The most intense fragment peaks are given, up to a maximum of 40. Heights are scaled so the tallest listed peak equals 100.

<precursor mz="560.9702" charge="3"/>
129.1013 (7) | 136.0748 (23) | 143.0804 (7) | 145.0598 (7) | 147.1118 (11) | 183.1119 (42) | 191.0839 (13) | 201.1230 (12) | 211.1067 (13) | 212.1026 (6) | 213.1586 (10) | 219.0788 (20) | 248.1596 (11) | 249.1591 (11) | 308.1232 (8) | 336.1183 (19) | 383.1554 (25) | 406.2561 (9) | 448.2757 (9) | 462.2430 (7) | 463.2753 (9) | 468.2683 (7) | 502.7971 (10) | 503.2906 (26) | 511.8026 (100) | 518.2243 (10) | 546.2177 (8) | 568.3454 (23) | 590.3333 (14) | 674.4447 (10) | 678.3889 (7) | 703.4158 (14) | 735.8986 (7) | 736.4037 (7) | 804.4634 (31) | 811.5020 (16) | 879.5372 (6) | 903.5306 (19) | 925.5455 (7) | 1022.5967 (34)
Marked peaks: 147.1118 -> y1, 248.1596 -> y2, 448.2757 -> y4, 674.4447 -> y6, 811.5020 -> y7, 406.2561 -> y7++, 925.5455 -> y8, 463.2753 -> y8++, 1022.5967 -> y9, 511.8026 -> y9++, 568.3454 -> y10++, 678.3889 -> y12++, 383.1554 -> b4, 546.2177 -> b5, 129.1013 -> y1-H2O, 502.7971 -> y9-H2O++, 503.2906 -> y9-NH3++, 211.1067 -> b2-H2O, 308.1232 -> b3-H2O, 201.1230 -> a2, 518.2243 -> a5, 212.1026 -> int PN, 462.2430 -> int IPNH, 136.0748 -> imm(Y)
Peptide matches: {"EVN(-nh3)GYIPNHLISLTK": "leaning, 75%"}
Neutral mass: 1679.889 Da

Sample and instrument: The sample: organism: Saccharomyces cerevisiae. Enzyme: trypsin. For these spectra the fragmentation method was HCD.